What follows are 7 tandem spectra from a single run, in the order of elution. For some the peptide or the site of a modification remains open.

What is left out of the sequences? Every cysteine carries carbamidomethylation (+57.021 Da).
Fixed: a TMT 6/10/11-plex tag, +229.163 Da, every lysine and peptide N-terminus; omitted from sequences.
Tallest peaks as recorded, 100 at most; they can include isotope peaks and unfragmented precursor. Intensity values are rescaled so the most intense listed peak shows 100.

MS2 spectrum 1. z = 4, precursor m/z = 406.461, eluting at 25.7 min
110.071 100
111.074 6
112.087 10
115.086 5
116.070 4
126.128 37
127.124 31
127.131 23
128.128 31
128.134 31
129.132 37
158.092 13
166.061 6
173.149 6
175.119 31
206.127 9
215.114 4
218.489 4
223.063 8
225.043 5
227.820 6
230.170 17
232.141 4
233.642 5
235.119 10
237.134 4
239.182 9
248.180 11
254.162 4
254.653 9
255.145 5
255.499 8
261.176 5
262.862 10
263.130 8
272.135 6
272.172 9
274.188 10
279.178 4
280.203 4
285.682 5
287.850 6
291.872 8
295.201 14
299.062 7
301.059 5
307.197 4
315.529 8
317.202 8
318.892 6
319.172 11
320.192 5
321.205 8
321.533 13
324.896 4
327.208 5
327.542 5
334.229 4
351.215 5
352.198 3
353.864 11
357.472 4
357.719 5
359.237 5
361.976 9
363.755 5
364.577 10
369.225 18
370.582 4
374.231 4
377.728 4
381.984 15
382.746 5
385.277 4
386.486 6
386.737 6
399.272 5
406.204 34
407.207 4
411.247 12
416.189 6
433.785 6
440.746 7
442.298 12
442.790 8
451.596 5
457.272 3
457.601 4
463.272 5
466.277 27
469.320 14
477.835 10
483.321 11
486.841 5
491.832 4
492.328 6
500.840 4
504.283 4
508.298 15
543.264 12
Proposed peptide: SPRS[+79.9663]PSGHPHVR (prob. 80%); alternatively SPRSPS[+79.9663]GHPHVR (prob. 5%)
Same sequence; the site is what is uncertain.
Assignments for the first candidate: 110.071 [immonium H]; 111.074 [immonium H M+1]; 112.087 [immonium R-NH3]; 126.128 [reporter ion]; 127.124 [reporter ion]; 127.131 [reporter ion]; 128.128 [reporter ion]; 128.134 [reporter ion]; 129.132 [reporter ion]; 158.092 [y1-NH3]; 175.119 [y1]; 206.127 [y3++]; 230.170 [whole tag]; 254.653 [y4++]; 274.188 [y2]; 285.682 [b3++]; 317.202 [b1]; 320.192 [b4-H3PO4++]; 411.247 [y3]; 440.746 [b7-H3PO4++]; 508.298 [y4]

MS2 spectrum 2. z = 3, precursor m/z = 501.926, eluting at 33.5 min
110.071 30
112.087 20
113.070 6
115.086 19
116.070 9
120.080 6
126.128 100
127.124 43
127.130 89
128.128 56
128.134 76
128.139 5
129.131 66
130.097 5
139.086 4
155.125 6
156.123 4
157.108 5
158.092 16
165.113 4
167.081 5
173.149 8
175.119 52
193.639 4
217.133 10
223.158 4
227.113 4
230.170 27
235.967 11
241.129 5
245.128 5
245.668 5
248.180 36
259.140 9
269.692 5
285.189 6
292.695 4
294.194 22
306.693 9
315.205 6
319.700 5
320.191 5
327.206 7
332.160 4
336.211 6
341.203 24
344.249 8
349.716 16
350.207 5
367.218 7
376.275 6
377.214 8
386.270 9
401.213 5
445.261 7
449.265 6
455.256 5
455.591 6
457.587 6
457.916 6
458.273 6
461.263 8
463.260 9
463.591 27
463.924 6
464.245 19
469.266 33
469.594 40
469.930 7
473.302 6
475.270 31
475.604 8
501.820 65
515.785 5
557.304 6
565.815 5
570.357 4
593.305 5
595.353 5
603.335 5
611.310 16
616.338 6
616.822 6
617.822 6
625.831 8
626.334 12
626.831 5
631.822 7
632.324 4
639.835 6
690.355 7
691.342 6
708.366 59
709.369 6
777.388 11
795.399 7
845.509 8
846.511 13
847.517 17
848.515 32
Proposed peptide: RSRS[+79.9663]PFSTTR (prob. 99%)
Assignments: 112.087 [immonium R-NH3]; 120.080 [immonium F]; 126.128 [reporter ion]; 127.124 [reporter ion]; 127.130 [reporter ion]; 128.128 [reporter ion]; 128.134 [reporter ion]; 128.139 [reporter ion]; 129.131 [reporter ion]; 157.108 [y1-H2O]; 158.092 [y1-NH3]; 175.119 [y1]; 193.639 [b1++]; 230.170 [whole tag]; 259.140 [y2-NH3]; 306.693 [b3-NH3++]; 315.205 [b3++]; 332.160 [PFS internal]; 349.716 [b4-H3PO4++]; 377.214 [y3]; 386.270 [b1]; 464.245 [y4]; 469.266 [precursor-H3PO4+++]; 473.302 [b2]; 565.815 [b8-H3PO4++]; 593.305 [y5-H2O]; 611.310 [y5]; 616.338 [b9-H3PO4++]; 690.355 [y6-H2O]; 691.342 [y6-NH3]; 708.366 [y6]; 709.369 [y6 M+1]; 777.388 [y7-H3PO4]

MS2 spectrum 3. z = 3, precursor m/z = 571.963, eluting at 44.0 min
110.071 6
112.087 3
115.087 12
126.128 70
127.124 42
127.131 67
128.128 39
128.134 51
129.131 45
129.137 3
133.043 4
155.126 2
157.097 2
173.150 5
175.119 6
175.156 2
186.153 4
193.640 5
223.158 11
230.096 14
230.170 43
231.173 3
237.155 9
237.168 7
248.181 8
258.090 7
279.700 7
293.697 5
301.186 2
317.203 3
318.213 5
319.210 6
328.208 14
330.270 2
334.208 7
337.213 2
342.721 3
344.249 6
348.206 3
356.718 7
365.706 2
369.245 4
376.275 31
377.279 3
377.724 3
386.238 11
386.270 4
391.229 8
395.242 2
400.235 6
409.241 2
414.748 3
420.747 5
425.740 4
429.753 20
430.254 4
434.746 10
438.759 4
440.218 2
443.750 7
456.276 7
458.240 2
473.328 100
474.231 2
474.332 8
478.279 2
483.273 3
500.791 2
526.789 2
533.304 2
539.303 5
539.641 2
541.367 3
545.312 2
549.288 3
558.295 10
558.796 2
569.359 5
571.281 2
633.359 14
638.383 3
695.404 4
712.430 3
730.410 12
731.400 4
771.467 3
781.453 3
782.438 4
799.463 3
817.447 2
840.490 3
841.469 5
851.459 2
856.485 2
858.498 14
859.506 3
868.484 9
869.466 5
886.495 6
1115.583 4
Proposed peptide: RSLS[+79.9663]GSSPCPK (prob. 98%)
Assignments: 112.087 [immonium R-NH3]; 126.128 [reporter ion]; 127.124 [reporter ion]; 127.131 [reporter ion]; 128.128 [reporter ion]; 128.134 [reporter ion]; 129.131 [reporter ion]; 129.137 [reporter ion]; 133.043 [immonium C(cam)]; 193.640 [b1++]; 230.096 [PC-CO internal]; 230.170 [whole tag]; 231.173 [whole tag M+1]; 237.155 [b2++]; 237.168 [y2++]; 258.090 [PC internal]; 293.697 [b3++]; 328.208 [b4-H3PO4++]; 356.718 [b5-H3PO4++]; 365.706 [y4++]; 376.275 [y1]; 377.279 [y1 M+1]; 386.270 [b1]; 400.235 [b6-H3PO4++]; 440.218 [b6-H2O++]; 443.750 [b7-H3PO4++]; 456.276 [b2-NH3]; 473.328 [y2]; 474.332 [y2 M+1]; 539.303 [precursor-H3PO4+++]; 539.641 [precursor-H3PO4+++ M+1]; 569.359 [b3-NH3]; 633.359 [y3]; 712.430 [b5-H3PO4]; 730.410 [y4]; 799.463 [b6-H3PO4]; 817.447 [y5]; 886.495 [b7-H3PO4]

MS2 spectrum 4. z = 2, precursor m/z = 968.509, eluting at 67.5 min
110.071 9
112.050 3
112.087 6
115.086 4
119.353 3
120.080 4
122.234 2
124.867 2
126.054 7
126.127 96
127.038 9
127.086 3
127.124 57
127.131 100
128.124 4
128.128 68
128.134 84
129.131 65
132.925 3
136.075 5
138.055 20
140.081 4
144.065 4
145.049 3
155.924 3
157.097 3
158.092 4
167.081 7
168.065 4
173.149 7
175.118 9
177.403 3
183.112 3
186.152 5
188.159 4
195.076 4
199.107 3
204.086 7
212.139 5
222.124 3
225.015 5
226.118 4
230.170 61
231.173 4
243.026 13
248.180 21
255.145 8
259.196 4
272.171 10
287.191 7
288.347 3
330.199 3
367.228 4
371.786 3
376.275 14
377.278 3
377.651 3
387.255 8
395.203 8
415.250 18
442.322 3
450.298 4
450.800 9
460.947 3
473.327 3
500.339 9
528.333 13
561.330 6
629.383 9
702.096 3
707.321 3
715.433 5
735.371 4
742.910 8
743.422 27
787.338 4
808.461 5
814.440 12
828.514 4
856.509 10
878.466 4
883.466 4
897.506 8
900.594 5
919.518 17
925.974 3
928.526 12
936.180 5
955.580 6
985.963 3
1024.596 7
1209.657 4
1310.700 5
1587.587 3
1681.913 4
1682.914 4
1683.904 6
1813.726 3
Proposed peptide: GQLTNIVS[+79.9663]PTAATTPR (prob. 98%)
Assignments: 112.087 [immonium R-NH3]; 126.127 [reporter ion]; 127.124 [reporter ion]; 127.131 [reporter ion]; 128.124 [reporter ion]; 128.128 [reporter ion]; 128.134 [reporter ion]; 129.131 [reporter ion]; 158.092 [y1-NH3]; 175.118 [y1]; 230.170 [whole tag]; 231.173 [whole tag M+1]; 255.145 [y2-NH3]; 259.196 [a1]; 272.171 [y2]; 287.191 [b1]; 387.255 [a2]; 415.250 [b2]; 500.339 [a3]; 528.333 [b3]; 629.383 [b4]; 715.433 [a5]; 743.422 [b5]; 814.440 [y8]; 828.514 [a6]; 856.509 [b6]; 883.466 [y9-H3PO4]; 919.518 [precursor-H3PO4++]; 955.580 [b7]; 1024.596 [b8-H3PO4]; 1209.657 [y12-H3PO4]; 1310.700 [y13-H3PO4]

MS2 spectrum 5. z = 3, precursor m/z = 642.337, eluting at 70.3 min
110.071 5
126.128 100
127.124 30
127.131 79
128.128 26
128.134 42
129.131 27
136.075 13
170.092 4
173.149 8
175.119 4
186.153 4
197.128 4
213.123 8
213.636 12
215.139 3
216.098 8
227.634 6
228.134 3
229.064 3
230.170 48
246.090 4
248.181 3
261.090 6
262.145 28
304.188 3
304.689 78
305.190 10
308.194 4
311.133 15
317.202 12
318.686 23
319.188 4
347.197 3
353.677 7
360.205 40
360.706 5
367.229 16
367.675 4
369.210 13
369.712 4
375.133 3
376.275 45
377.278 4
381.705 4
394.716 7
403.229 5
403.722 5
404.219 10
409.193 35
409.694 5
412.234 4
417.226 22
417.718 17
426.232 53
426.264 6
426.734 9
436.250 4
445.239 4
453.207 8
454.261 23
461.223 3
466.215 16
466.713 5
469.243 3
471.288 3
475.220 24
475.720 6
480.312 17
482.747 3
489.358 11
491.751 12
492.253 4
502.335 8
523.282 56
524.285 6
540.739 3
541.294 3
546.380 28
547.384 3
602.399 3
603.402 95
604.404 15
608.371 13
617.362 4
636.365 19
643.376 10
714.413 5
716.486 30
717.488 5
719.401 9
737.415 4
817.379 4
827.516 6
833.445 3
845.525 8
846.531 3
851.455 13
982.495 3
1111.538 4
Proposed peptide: SHS[+79.9663]ITNMEIGGLK (prob. 99%)
Assignments: 110.071 [immonium H]; 126.128 [reporter ion]; 127.124 [reporter ion]; 127.131 [reporter ion]; 128.128 [reporter ion]; 128.134 [reporter ion]; 129.131 [reporter ion]; 197.128 [IT-H2O internal]; 215.139 [IT internal]; 216.098 [TN internal]; 227.634 [b2++]; 228.134 [IGG internal]; 230.170 [whole tag]; 246.090 [NM internal]; 261.090 [ME internal]; 262.145 [b3-H3PO4++]; 311.133 [b3++]; 317.202 [b1]; 318.686 [b4-H3PO4++]; 319.188 [b4-H3PO4++ M+1]; 367.675 [b4++]; 369.210 [b5-H3PO4++]; 369.712 [b5-H3PO4++ M+1]; 375.133 [NME internal]; 376.275 [y1]; 377.278 [y1 M+1]; 409.193 [b5-H2O++]; 409.694 [b5-H2O++ M+1]; 426.232 [b6-H3PO4++]; 426.264 [a2]; 426.734 [b6-H3PO4++ M+1]; 436.250 [b2-H2O]; 454.261 [b2]; 466.215 [b6-H2O++]; 466.713 [b6-H2O++ M+1]; 475.220 [b6++]; 475.720 [b6++ M+1]; 489.358 [y2]; 491.751 [b7-H3PO4++]; 492.253 [b7-H3PO4++ M+1]; 523.282 [b3-H3PO4]; 524.285 [b3-H3PO4 M+1]; 540.739 [b7++]; 546.380 [y3]; 547.384 [y3 M+1]; 603.402 [y4]; 604.404 [y4 M+1]; 636.365 [b4-H3PO4]; 716.486 [y5]; 717.488 [y5 M+1]; 737.415 [b5-H3PO4]; 817.379 [b5-H2O]; 827.516 [y6-H2O]; 845.525 [y6]; 846.531 [y6 M+1]; 851.455 [b6-H3PO4]; 982.495 [b7-H3PO4]; 1111.538 [b8-H3PO4]

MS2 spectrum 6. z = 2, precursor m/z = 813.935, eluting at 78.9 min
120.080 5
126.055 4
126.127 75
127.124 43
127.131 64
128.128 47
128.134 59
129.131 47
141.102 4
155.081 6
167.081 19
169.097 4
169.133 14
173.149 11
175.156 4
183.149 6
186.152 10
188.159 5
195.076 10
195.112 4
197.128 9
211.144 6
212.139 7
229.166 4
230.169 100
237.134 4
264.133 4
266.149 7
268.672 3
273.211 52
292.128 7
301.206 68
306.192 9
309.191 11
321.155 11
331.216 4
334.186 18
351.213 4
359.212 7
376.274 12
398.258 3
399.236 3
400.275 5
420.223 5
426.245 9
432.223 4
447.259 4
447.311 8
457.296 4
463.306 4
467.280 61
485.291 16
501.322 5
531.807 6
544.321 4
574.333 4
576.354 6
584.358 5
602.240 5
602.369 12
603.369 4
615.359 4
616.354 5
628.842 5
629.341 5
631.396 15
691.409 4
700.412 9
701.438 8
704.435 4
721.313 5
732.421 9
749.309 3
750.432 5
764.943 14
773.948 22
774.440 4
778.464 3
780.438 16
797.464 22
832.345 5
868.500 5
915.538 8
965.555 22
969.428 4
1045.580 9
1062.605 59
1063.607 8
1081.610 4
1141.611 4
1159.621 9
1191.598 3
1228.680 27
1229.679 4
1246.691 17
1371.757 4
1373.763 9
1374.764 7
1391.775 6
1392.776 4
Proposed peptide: ALGSGIS[+79.9663]GNNAK (prob. 80%); alternatively ALGS[+79.9663]GISGNNAK (prob. 10%)
Same sequence; the site is what is uncertain.
Assignments for the first candidate: 126.127 [reporter ion]; 127.124 [reporter ion]; 127.131 [reporter ion]; 128.128 [reporter ion]; 128.134 [reporter ion]; 129.131 [reporter ion]; 230.169 [whole tag]; 273.211 [a1]; 301.206 [b1]; 376.274 [y1]; 447.311 [y2]; 615.359 [b5]; 732.421 [y5]; 764.943 [precursor-H3PO4++]; 797.464 [b7-H3PO4]; 1228.680 [y11-H3PO4]; 1229.679 [y11-H3PO4 M+1]

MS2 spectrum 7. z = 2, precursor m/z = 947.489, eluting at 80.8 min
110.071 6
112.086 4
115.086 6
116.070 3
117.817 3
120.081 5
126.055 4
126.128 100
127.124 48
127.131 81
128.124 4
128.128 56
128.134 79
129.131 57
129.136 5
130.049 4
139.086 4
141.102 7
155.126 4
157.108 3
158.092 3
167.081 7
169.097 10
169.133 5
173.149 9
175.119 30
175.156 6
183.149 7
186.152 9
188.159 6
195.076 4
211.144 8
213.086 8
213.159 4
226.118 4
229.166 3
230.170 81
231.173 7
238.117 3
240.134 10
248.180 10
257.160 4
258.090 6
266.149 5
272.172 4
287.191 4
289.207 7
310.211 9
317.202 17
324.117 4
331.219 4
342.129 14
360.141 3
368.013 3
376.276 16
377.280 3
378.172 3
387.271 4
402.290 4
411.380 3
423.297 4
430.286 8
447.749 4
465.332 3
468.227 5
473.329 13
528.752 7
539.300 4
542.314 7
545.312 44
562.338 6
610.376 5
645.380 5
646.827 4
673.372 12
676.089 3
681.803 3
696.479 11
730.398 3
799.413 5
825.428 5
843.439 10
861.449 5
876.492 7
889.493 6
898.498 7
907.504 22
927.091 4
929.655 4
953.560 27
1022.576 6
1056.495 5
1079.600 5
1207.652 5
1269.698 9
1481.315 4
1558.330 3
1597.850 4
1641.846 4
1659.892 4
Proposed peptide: SLDQTS[+79.9663]PCPLVLVR (prob. 95%)
Assignments: 112.086 [immonium R-NH3]; 126.128 [reporter ion]; 127.124 [reporter ion]; 127.131 [reporter ion]; 128.124 [reporter ion]; 128.128 [reporter ion]; 128.134 [reporter ion]; 129.131 [reporter ion]; 129.136 [reporter ion]; 157.108 [y1-H2O]; 158.092 [y1-NH3]; 175.119 [y1]; 230.170 [whole tag]; 231.173 [whole tag M+1]; 257.160 [y2-NH3]; 289.207 [a1]; 310.211 [PLV internal]; 317.202 [b1]; 387.271 [y3]; 402.290 [a2]; 423.297 [PLVL internal]; 430.286 [b2]; 468.227 [PCPL internal]; 545.312 [b3]; 645.380 [a4]; 673.372 [b4]; 696.479 [y6]; 843.439 [b6-H3PO4]; 898.498 [precursor-H3PO4++]; 953.560 [y8]; 1022.576 [y9-H3PO4]

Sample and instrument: The sample comes from Homo sapiens. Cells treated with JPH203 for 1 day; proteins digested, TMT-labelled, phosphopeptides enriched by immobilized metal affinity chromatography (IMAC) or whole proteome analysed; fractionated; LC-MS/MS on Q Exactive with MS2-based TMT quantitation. Conditions of this sample: strain: HuCCT1; material: biliary tract cancer cells; extract: IMAC phosphopeptide enrichment. Digest: trypsin. Spectra were acquired on Q Exactive.